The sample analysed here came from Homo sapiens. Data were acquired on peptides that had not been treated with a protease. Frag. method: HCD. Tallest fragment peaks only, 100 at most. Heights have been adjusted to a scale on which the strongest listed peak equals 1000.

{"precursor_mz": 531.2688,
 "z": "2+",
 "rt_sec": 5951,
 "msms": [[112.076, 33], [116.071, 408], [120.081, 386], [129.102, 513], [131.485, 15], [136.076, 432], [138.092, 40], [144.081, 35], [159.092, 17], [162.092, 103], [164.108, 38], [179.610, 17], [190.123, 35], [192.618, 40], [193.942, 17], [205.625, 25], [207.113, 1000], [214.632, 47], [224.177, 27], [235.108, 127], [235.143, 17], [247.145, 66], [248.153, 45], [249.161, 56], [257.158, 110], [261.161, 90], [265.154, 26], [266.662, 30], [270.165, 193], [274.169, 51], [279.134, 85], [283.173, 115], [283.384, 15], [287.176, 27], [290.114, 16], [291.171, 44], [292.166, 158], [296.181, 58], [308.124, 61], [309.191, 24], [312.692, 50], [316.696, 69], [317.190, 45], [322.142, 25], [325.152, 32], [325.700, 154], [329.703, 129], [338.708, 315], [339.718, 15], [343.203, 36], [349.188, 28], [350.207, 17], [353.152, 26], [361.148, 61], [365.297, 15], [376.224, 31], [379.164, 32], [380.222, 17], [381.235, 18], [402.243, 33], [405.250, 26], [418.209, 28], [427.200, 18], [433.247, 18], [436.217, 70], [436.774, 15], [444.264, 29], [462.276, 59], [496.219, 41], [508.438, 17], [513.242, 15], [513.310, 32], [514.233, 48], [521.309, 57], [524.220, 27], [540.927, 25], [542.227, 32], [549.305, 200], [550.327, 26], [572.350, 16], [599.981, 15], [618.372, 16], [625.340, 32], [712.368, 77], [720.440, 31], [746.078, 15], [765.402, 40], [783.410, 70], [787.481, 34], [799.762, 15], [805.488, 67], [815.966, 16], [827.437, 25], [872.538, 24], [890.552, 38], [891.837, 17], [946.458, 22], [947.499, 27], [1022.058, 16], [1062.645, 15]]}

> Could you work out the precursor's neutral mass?
Multiplying (m/z − 1.00728) by 2 gives a neutral mass of 1060.523 Da.

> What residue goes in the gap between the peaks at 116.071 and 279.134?
With a residue mass of 163.063, tyrosine (Y) matches the gap of 163.063.

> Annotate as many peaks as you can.
116.071 = y1 +P, 279.134 = y2 +Y, 827.437 = y7, 235.108 = b2 +SF, 322.142 = b3 +S, 379.164 = b4 +G, 542.227 = b5 +Y, 783.410 = b7 +KI, 946.458 = b8 +Y, 361.148 = b4-H2O, 524.220 = b5-H2O, 765.402 = b7-H2O, 207.113 = a2, 514.233 = a5, 290.114 = int(SGY-H2O), 308.124 = int(SGY), 349.188 = int(GYK), 405.250 = int(YKI), 462.276 = int(GYKI), 120.081 = imm(F), 136.076 = imm(Y)

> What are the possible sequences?
* SFSGYKIYP (98%)